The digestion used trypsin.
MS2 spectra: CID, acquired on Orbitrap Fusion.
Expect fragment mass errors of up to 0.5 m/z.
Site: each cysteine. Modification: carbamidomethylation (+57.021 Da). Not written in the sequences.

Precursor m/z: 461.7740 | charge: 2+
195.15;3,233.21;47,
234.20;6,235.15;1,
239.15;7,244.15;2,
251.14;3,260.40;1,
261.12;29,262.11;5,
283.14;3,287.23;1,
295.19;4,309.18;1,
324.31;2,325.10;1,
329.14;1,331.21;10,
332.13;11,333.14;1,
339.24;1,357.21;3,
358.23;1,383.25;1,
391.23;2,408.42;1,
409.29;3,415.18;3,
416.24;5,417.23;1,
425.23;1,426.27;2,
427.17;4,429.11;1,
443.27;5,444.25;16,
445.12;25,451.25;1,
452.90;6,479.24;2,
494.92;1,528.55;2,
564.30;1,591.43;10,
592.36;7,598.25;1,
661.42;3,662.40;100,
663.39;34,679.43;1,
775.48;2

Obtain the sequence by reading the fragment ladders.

Precursor m/z 461.7740 at 2+ works out to 921.533 Da neutral mass.

The y ladder begins at 19.018 (water plus a proton) and is read from the C-terminus:
y? 331.21: +312.19 = perhaps R + R
y? 444.25: +113.04 = L/I
y? 591.43: +147.18 = F
y? 662.40: +70.97 = A
y? 775.48: +113.08 = L/I
What is left from the last y ion to MH+: 147.06 = F

b series, read from the N-terminus, starting from a proton (1.007):
b2 261.12: +260.11 = maybe E + M, or F + L/I, or L/I + M(+15.99), or P + Y; order not shown
b3 332.13: +71.01 = A
b4 479.24: +147.11 = F
b5 592.36: +113.12 = L/I
Last b ion to whole peptide (MH+, less water): 312.17 = perhaps R + R

Sequence with mass gaps: FLAFL[gap 312.19]. Mass does not tell L from I, so L stands for either.

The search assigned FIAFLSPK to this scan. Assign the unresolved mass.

Gap 312.19 -> SPK (312.180)
The whole peptide comes to 921.532 Da, against 921.533 measured.

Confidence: very strong
Fragment matches:
y(3) +SPK: 331.21
y(4) +L: 444.25
y(5) +F: 591.43
y(6) +A: 662.40
y(7) +I: 775.48
b(2) +FI: 261.12
b(3) +A: 332.13
b(4) +F: 479.24
b(5) +L: 592.36
y(4)-NH3: 427.17
b(6)-H2O: 661.42
a(2): 233.21
p-H2O(2+): 452.90
y(6)+i: 663.39